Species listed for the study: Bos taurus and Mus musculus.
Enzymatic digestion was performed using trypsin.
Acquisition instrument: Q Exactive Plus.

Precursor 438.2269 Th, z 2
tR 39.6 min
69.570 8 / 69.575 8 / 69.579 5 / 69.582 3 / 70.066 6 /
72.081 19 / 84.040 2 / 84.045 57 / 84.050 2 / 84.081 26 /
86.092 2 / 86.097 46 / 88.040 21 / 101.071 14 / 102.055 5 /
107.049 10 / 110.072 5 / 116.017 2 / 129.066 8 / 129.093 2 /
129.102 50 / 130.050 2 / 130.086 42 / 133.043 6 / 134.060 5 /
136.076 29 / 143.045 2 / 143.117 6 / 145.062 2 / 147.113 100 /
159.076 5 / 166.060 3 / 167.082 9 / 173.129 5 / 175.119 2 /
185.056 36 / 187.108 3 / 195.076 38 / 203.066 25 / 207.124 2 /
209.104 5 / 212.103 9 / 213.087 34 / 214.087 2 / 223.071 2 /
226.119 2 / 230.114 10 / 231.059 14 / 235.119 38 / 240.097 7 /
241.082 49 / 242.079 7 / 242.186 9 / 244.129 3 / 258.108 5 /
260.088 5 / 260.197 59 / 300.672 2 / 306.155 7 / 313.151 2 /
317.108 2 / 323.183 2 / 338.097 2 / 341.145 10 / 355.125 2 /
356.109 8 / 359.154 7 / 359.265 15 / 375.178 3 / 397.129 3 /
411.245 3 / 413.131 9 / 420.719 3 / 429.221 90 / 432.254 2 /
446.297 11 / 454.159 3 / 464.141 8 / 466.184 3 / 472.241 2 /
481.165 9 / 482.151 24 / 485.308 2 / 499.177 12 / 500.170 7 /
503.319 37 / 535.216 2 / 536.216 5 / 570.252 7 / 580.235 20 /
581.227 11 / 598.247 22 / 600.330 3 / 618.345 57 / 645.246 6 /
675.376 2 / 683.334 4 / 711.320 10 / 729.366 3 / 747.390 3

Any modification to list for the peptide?
No modifications to list.

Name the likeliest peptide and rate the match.
QEDGSVLK, 99%

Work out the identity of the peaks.
y1 at 147.113, precursor-18^2 at 429.221, y2 at 260.197, y6 at 618.345, imm(E-18) at 84.045, y1-18 at 129.102, b2-17 at 241.082, imm(L/I) at 86.097, y1-17 at 130.086, y5 at 503.319, imm(K-17) at 84.081, b6-18 at 598.247, imm(D) at 88.040, imm(V) at 72.081, y3 at 359.265, a1 at 101.071, b5-18 at 499.177, y4 at 446.297, a2 at 230.114, b4-17 at 413.131, y2-18 at 242.186, b3-17 at 356.109, internal-DGS-18 at 242.079, b2-18 at 240.097, internal-DGSV at 359.154, imm(E) at 102.055, internal-DGS at 260.088, b2 at 258.108, y7 at 747.390, internal-SV at 187.108, y6-18 at 600.330, internal-GSV at 244.129, internal-GSV-18 at 226.119, b3-18 at 355.125, y5-18 at 485.308, internal-GS at 145.062, y6-18^2 at 300.672

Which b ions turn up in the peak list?
b2.